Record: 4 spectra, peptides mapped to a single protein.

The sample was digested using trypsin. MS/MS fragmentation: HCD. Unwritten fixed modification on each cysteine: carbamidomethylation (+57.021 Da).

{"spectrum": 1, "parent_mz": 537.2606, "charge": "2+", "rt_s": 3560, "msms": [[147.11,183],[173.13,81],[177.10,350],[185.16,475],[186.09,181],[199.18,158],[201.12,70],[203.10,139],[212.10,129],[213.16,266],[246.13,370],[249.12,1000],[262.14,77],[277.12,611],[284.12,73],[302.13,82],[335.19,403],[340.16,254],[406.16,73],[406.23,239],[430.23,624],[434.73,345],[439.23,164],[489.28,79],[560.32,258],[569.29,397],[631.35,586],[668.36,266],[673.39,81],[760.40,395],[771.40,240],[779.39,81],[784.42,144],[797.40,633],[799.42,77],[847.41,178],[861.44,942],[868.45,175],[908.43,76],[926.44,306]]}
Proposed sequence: FEEVYASTK (confidence 99%)
Explained peaks:
* 147.11 = y1
* 249.12 = a2
* 277.12 = b2
* 335.19 = y3
* 406.16 = b3
* 406.23 = y4
* 569.29 = y5
* 668.36 = y6
* 779.39 = y7-H2O
* 797.40 = y7
* 908.43 = y8-H2O
* 926.44 = y8
Probably co-isolated: VLTEAAINSR (2+), giving b2 213.16, y4 489.28, y5 560.32, y6 631.35, y7 760.40, y8 861.44

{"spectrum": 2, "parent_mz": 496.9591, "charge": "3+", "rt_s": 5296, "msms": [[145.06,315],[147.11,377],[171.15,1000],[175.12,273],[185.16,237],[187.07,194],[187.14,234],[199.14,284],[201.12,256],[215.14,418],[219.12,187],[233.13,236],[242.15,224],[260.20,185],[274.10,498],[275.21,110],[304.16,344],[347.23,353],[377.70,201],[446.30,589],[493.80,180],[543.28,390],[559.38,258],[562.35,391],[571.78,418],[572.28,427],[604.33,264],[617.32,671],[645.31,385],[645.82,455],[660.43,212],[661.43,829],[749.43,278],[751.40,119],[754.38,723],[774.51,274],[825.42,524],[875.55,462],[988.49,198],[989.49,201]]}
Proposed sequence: SGEVLQTIVTSVKK (confidence 99%)
Explained peaks:
* 145.06 = b2
* 147.11 = y1
* 274.10 = b3
* 275.21 = y2
* 493.80 = y9-NH3^2
* 562.35 = y5
* 661.43 = y6
* 774.51 = y7
* 875.55 = y8

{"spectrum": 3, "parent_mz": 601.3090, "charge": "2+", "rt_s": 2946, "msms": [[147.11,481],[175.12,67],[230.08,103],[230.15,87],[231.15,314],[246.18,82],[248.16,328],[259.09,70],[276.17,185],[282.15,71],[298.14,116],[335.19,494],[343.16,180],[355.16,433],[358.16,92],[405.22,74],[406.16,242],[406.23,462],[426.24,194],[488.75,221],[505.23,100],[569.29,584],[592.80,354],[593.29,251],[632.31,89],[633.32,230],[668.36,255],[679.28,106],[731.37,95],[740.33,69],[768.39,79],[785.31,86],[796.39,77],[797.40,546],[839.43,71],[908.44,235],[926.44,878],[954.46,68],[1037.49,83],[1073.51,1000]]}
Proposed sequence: KFEEVYASTK (confidence 99%)
Explained peaks:
* 147.11 = y1
* 230.15 = y2-H2O
* 248.16 = y2
* 259.09 = internal-EE
* 276.17 = b2
* 335.19 = y3
* 358.16 = internal-EEV
* 405.22 = b3
* 406.16 = internal-FEE
* 406.23 = y4
* 569.29 = y5
* 592.80 = parent-NH3^2
* 633.32 = b5
* 668.36 = y6
* 768.39 = a6
* 796.39 = b6
* 797.40 = y7
* 908.44 = y8-H2O
* 926.44 = y8
* 954.46 = b8
* 1037.49 = b9-H2O
* 1073.51 = y9

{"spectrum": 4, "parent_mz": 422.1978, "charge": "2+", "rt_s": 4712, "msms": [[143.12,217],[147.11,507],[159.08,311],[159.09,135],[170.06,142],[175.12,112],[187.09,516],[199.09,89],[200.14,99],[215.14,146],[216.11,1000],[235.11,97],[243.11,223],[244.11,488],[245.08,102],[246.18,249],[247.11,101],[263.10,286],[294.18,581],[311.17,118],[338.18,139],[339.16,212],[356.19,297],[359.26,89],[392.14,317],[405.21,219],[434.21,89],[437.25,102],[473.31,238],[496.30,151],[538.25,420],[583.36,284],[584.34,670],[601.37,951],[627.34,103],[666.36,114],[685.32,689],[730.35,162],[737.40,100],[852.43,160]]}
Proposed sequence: SAFDEFK (confidence 95%)
Explained peaks:
* 147.11 = y1
* 159.08 = b2
* 294.18 = y2
* 392.14 = internal-FDE
* 405.21 = y3-H2O
* 538.25 = y4
* 685.32 = y5

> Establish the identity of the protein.
Chemotaxis protein (B9G79_09725, A0A1Z3N8P6, Bdellovibrio bacteriovorus).

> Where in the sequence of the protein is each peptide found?
SAFDEFK (94-100), KFEEVYASTK (101-110), FEEVYASTK (102-110), SGEVLQTIVTSVKK (401-414).

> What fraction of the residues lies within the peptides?
Coverage: 31 of 550 residues, 6%.